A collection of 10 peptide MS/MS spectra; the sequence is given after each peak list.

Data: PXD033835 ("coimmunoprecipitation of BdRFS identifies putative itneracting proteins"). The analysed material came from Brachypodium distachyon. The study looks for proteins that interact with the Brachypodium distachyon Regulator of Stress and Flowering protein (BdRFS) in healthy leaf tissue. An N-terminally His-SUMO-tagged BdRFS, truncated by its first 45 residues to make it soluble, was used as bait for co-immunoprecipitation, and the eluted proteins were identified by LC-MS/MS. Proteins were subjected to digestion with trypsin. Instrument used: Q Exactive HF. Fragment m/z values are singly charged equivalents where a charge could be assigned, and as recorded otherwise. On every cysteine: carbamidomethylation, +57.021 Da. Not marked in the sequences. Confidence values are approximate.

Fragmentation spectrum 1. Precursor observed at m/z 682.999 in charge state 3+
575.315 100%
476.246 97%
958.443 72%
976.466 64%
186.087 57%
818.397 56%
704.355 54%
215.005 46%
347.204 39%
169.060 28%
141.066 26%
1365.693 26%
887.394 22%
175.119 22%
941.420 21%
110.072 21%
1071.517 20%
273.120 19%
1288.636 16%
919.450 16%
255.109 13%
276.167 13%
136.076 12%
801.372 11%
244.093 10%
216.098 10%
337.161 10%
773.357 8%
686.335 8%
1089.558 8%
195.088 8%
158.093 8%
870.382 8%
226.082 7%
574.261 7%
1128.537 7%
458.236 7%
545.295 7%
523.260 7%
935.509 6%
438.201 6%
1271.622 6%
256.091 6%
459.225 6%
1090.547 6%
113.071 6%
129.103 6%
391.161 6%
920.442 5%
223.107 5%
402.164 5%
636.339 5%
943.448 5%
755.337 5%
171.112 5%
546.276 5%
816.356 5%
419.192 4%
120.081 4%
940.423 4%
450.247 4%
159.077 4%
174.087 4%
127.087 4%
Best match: ANSYSVHGAALGTNEVEATR (high)
Formula: C85H135N27O32
Order taken from the database: A1-N2, Y4-H7
Interpreted peaks: [(575.315, "y5"), (476.246, "y4"), (958.443, "b10"), (976.466, "y9"), (186.087, "b2"), (818.397, "y7"), (704.355, "y6"), (347.204, "y3"), (169.060, "b2-NH3"), (141.066, "int GT-H2O"), (887.394, "b9"), (175.119, "y1"), (941.420, "b10-NH3"), (110.072, "imm(H)"), (1071.517, "b11"), (273.120, "b3"), (1288.636, "y13"), (919.450, "y8"), (255.109, "b3-H2O"), (276.167, "y2"), (136.076, "imm(Y)"), (801.372, "y7-NH3"), (244.093, "int NE"), (216.098, "int TN"), (337.161, "int HGAA"), (686.335, "y6-H2O"), (1089.558, "y10"), (195.088, "int HG"), (158.093, "a2"), (870.382, "b9-NH3"), (226.082, "int NE-H2O"), (1128.537, "b12"), (458.236, "y4-H2O"), (1271.622, "y13-NH3"), (256.091, "b3-NH3"), (459.225, "y4-NH3"), (402.164, "int GTNE"), (171.112, "int LG"), (816.356, "b8"), (940.423, "b10-H2O"), (159.077, "int GT")]

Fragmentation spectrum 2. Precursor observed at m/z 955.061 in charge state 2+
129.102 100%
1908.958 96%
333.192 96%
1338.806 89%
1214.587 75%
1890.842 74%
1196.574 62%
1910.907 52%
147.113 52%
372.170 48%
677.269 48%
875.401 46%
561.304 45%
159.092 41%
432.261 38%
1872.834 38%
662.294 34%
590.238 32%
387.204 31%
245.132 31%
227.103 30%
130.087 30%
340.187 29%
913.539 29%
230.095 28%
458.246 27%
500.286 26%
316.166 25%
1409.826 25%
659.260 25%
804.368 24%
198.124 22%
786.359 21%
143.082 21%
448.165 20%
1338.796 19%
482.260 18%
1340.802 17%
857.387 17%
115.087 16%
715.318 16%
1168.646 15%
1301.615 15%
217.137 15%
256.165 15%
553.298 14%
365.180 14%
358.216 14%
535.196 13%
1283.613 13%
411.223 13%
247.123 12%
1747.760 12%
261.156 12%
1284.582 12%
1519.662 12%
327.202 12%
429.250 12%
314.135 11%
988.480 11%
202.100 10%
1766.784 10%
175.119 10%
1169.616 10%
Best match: IMIAAAPTVKPVTLELGGK (fairly high)
Formula: C87H153N21O24S
Order taken from the database: I1-M2, P7-K10, P11-L16
Interpreted peaks: [(129.102, "y1-H2O"), (147.113, "y1"), (245.132, "b2"), (130.087, "y1-NH3"), (913.539, "y9"), (500.286, "b5"), (1409.826, "y14"), (1338.796, "y13"), (217.137, "a2"), (358.216, "b3"), (261.156, "y3"), (429.250, "b4")]

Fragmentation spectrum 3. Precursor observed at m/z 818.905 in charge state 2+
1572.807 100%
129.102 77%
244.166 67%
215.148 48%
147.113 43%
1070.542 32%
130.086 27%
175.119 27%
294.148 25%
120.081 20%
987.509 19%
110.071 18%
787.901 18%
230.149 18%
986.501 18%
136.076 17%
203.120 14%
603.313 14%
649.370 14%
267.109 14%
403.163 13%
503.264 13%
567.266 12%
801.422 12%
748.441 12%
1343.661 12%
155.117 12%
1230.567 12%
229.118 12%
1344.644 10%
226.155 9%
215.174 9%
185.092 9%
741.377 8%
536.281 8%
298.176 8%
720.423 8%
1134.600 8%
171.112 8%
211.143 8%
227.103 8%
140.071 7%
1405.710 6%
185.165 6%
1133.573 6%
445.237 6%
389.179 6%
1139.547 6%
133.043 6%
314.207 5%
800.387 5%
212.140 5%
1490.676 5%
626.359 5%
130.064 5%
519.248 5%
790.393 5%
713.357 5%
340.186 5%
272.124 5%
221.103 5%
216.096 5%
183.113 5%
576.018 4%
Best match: LDLAGRDLTDCLM[Oxidation]K (high)
Formula: C67H117N19O24S2
Order taken from the database: L1-D2, L3-R6, L8-D10
Interpreted peaks: [(129.102, "y1-H2O"), (147.113, "y1"), (1070.542, "b10"), (130.086, "y1-NH3"), (294.148, "y2"), (230.149, "y2-CH4SO"), (503.264, "y4-CH4SO"), (567.266, "y4"), (1343.661, "b12"), (1230.567, "b11"), (229.118, "b2"), (741.377, "b7"), (133.043, "imm(C(cam))"), (314.207, "a3"), (1490.676, "b13"), (626.359, "b6")]

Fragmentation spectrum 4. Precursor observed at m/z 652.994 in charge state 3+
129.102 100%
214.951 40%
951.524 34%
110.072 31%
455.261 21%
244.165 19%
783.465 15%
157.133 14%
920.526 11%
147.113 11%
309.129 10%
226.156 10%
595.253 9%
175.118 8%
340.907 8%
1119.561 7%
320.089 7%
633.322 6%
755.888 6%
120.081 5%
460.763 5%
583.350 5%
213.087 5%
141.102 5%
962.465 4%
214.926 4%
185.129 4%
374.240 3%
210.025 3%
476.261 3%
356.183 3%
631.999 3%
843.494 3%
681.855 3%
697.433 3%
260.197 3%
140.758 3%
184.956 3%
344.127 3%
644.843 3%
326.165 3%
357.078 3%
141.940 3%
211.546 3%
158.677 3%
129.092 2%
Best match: DGM[Oxidation]KFPDMVHSLKPNPK (high)
Formula: C86H137N23O25S2
Order taken from the database: D1-M3, K4-F5, D7-V9, S11-L12, P14-N15
Interpreted peaks: [(129.102, "y1-H2O"), (110.072, "imm(H)"), (455.261, "y4"), (244.165, "y2"), (783.465, "y7"), (920.526, "y8"), (147.113, "y1"), (226.156, "y2-H2O"), (595.253, "b5"), (320.089, "b3"), (633.322, "y11++"), (120.081, "imm(F)"), (460.763, "y8++"), (583.350, "y5"), (681.855, "y12++"), (344.127, "int PDM")]

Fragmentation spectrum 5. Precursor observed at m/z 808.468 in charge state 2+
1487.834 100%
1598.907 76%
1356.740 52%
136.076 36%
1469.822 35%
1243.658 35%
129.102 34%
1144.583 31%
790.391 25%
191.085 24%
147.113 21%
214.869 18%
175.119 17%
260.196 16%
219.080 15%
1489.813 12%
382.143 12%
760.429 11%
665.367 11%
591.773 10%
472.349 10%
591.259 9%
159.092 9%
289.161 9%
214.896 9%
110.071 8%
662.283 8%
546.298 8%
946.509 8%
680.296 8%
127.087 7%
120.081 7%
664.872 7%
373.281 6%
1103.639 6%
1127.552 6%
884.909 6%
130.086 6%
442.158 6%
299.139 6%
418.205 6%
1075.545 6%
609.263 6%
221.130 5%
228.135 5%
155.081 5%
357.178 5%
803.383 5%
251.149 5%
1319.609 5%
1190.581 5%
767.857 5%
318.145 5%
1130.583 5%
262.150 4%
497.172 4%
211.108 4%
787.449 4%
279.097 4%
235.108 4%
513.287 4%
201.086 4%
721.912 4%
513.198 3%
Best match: RRAEGGFLGAEVILK (fairly high)
Formula: C72H122N22O20
Order taken from the database: R1-E4, G5-E11
Interpreted peaks: [(1356.740, "b13"), (1469.822, "b14"), (1243.658, "b12"), (129.102, "y1-H2O"), (1144.583, "b11"), (147.113, "y1"), (260.196, "y2"), (472.349, "y4"), (120.081, "imm(F)"), (373.281, "y3"), (1103.639, "y11"), (1127.552, "b11-NH3"), (130.086, "y1-NH3"), (357.178, "int GAEV"), (513.287, "b4"), (721.912, "y14-NH3++")]

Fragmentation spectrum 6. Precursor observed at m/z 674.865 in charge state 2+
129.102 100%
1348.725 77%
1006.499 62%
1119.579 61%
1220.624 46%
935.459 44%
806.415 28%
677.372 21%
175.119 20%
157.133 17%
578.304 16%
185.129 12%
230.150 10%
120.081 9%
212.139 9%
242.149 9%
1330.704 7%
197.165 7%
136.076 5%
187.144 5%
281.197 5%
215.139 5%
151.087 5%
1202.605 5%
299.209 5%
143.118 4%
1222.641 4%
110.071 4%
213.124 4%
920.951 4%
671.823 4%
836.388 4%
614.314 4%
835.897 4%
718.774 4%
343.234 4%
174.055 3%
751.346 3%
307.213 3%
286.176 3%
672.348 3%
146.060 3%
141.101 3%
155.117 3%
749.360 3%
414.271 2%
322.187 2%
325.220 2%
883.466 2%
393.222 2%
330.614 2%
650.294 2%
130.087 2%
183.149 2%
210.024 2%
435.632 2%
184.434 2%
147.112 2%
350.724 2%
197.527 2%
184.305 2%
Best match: KTLAEEVNAAFR (high)
Formula: C59H97N17O19
Order taken from the database: N8-A9
Interpreted peaks: [(1348.725, "precursor"), (1006.499, "y9"), (1119.579, "y10"), (1220.624, "y11"), (935.459, "y8"), (806.415, "y7"), (677.372, "y6"), (175.119, "y1"), (157.133, "int LA-CO"), (578.304, "y5"), (185.129, "int LA"), (230.150, "b2"), (120.081, "imm(F)"), (212.139, "b2-H2O"), (187.144, "int TL-CO"), (215.139, "int TL"), (213.124, "b2-NH3"), (343.234, "b3"), (286.176, "int TLA"), (414.271, "b4"), (322.187, "y2"), (325.220, "b3-H2O"), (393.222, "y3")]

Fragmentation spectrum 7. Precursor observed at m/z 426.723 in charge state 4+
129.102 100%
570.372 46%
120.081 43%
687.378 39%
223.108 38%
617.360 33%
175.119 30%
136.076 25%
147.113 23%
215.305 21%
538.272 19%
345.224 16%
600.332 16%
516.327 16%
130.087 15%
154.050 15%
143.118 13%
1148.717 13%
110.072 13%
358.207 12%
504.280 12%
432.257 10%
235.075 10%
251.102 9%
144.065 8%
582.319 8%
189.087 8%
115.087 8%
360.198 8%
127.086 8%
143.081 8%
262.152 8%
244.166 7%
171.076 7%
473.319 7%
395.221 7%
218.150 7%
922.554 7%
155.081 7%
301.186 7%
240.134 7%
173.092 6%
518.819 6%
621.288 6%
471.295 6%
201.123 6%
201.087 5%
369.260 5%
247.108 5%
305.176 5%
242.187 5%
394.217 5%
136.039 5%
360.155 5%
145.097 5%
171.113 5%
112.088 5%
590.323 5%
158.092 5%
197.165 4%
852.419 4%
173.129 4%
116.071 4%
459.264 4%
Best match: DTKPFDGQKPGTSGLR (fairly high)
Formula: C73H118N22O25
Order taken from the database: D1-K3, P4-K9, G11-T12, G14-L15
Interpreted peaks: [(120.081, "imm(F)"), (687.378, "y7"), (175.119, "y1"), (345.224, "y3"), (432.257, "y4"), (189.087, "a2"), (173.092, "b3++"), (112.088, "imm(R-NH3)"), (590.323, "y6"), (158.092, "y1-NH3")]

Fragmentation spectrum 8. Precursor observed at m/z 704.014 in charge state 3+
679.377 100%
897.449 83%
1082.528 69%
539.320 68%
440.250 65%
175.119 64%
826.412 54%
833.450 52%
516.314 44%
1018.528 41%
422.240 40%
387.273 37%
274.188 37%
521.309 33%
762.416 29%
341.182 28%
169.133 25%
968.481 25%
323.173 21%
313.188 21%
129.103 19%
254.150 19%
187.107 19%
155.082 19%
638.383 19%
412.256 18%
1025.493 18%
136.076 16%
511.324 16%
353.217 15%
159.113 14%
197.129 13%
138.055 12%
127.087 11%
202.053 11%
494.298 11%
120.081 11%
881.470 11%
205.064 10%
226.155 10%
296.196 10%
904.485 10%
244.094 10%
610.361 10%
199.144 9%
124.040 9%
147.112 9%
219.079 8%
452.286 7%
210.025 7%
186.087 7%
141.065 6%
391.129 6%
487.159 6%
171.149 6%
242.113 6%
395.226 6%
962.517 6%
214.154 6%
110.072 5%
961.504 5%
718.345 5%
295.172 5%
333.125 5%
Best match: VSGPVVVADGM[Oxidation]GGAAM[Oxidation]YELVR (high)
Formula: C90H148N24O30S2
Order taken from the database: V1-S2, G3-P4, A8-G10
Interpreted peaks: [(679.377, "y5"), (897.449, "y7"), (1082.528, "y10"), (539.320, "b6"), (440.250, "b5"), (175.119, "y1"), (826.412, "y6"), (833.450, "y7-CH4SO"), (516.314, "y4"), (1018.528, "y10-CH4SO"), (422.240, "b5-H2O"), (387.273, "y3"), (274.188, "y2"), (521.309, "b6-H2O"), (762.416, "y6-CH4SO"), (341.182, "b4"), (169.133, "int PV-CO"), (968.481, "y8"), (323.173, "b4-H2O"), (313.188, "a4"), (254.150, "int GPV"), (187.107, "b2"), (155.082, "int GP"), (638.383, "b7"), (412.256, "a5"), (136.076, "imm(Y)"), (511.324, "a6"), (353.217, "int GPVV"), (159.113, "a2"), (197.129, "int PV"), (127.087, "int GP-CO"), (881.470, "b10"), (205.064, "int GM[Oxidation]"), (296.196, "int PVV"), (904.485, "y8-CH4SO"), (244.094, "int ADG"), (199.144, "int VV"), (219.079, "int AM[Oxidation]"), (186.087, "int GGA"), (391.129, "int ADGM[Oxidation]"), (171.149, "int VV-CO"), (242.113, "int SGP"), (961.504, "y9-CH4SO"), (333.125, "int M[Oxidation]GGA")]

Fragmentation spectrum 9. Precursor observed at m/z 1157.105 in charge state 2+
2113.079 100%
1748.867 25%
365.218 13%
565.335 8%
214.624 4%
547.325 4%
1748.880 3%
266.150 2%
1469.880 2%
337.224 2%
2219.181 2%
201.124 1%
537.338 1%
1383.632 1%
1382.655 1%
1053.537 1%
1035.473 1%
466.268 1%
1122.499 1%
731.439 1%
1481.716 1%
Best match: TVPPAVPGIVFLSGGQSEEEATK (fairly high)
Formula: C103H165N25O35
Order taken from the database: T1-V2, P3-A5, P7-I9, F11-L12, G14-K23
Interpreted peaks: [(2113.079, "y21"), (1748.867, "y17"), (365.218, "int VPPA"), (565.335, "b6"), (547.325, "b6-H2O"), (266.150, "int PPA"), (201.124, "b2"), (537.338, "a6"), (1382.655, "y13"), (1035.473, "y10"), (466.268, "b5"), (1122.499, "y11"), (1481.716, "y14")]

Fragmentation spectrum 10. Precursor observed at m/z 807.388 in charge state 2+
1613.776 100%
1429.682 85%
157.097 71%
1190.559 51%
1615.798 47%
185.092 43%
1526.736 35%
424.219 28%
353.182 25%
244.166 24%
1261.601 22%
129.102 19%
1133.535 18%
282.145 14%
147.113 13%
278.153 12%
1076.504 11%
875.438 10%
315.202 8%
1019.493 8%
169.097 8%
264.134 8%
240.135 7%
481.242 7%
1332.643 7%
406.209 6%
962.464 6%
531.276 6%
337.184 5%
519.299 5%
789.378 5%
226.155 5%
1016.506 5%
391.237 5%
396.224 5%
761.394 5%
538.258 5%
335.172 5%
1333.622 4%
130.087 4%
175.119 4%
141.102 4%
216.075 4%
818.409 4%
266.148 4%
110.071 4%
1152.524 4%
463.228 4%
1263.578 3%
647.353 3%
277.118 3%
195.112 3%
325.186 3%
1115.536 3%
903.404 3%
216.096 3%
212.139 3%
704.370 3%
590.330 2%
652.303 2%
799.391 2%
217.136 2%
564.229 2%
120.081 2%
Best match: SPPAAGGGGSGGGGGAGALMK (high)
Formula: C65H108N22O24S
Order taken from the database: G17-A18
Interpreted peaks: [(1613.776, "precursor"), (1429.682, "y19"), (157.097, "a2"), (1190.559, "y16"), (185.092, "b2"), (1526.736, "y20"), (424.219, "b5"), (353.182, "b4"), (1261.601, "y17"), (129.102, "y1-H2O"), (1133.535, "y15"), (282.145, "b3"), (147.113, "y1"), (278.153, "y2"), (1076.504, "y14"), (875.438, "y11"), (1019.493, "y13"), (169.097, "int PA"), (264.134, "b3-H2O"), (240.135, "int PAA"), (481.242, "b6"), (1332.643, "y18"), (406.209, "b5-H2O"), (962.464, "y12"), (337.184, "int PPAA"), (519.299, "y5"), (391.237, "y3"), (396.224, "a5"), (761.394, "y9"), (538.258, "b7"), (335.172, "b4-H2O"), (130.087, "y1-NH3"), (141.102, "int PA-CO"), (818.409, "y10"), (266.148, "int PPA"), (463.228, "b6-H2O"), (647.353, "y7"), (195.112, "int PP"), (325.186, "a4"), (1115.536, "y15-H2O"), (704.370, "y8"), (590.330, "y6"), (652.303, "b9")]